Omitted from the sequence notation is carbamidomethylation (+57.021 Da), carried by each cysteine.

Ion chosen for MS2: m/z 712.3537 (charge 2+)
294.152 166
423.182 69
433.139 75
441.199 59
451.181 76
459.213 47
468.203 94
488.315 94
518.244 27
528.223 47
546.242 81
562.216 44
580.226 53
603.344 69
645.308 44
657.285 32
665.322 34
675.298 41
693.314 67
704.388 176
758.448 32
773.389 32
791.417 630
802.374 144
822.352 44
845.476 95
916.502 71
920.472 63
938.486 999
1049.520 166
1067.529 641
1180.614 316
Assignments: y8 at 938.486, y9 at 1067.529, y7 at 791.417, y10 at 1180.614, y6 at 704.388, y9-18 at 1049.520, internal-FSTD at 451.181, y8-18 at 920.472, internal-TDEL at 459.213
Proposed peptide: ENLEFSTDELVK
Probability correct: 0.99
Elemental formula: C62H98N14O24 | Precursor mass error: +3.5 ppm | Matched intensity: 67% | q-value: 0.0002 | Neutral mass: 1422.693 Da | Stretches of unproven order: E1-N2, T7-K12

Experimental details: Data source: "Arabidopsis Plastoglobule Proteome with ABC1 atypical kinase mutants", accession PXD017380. The biological source of the sample is Arabidopsis thaliana. Experimental condition: strain: Col-0; time: 2.5 weeks growth; medium: soil, 16 hour photoperiod. The peptides come from proteins digested with trypsin. Acquired on Q Exactive.